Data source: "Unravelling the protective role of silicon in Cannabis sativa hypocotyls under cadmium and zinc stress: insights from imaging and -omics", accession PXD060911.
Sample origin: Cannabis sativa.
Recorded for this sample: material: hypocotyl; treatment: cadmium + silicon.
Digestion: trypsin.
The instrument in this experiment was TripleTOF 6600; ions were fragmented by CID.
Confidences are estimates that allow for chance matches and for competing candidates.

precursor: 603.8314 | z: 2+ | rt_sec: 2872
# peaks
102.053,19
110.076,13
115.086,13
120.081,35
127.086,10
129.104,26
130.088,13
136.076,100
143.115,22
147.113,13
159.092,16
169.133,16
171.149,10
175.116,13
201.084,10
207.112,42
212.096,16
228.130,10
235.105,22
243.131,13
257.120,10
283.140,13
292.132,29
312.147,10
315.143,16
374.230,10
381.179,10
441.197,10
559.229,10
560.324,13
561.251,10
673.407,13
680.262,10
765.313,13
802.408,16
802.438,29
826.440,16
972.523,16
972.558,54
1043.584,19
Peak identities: y1 at 147.11 | y4 at 560.32 | y5 at 673.41 | y6 at 802.44 | y8 at 972.56 | y9 at 1043.58 | b2 at 235.11 | b3 at 292.13 | y1-H2O at 129.10 | y1-NH3 at 130.09 | a2 at 207.11 | immonium Y at 136.08 | immonium W at 159.09
Best candidate: YAGIELWQVK (0.99)
Mods: none; Molecular formula: C58H87N13O15; Precursor error: +3.1 ppm; Precursor neutral mass: 1205.648 Da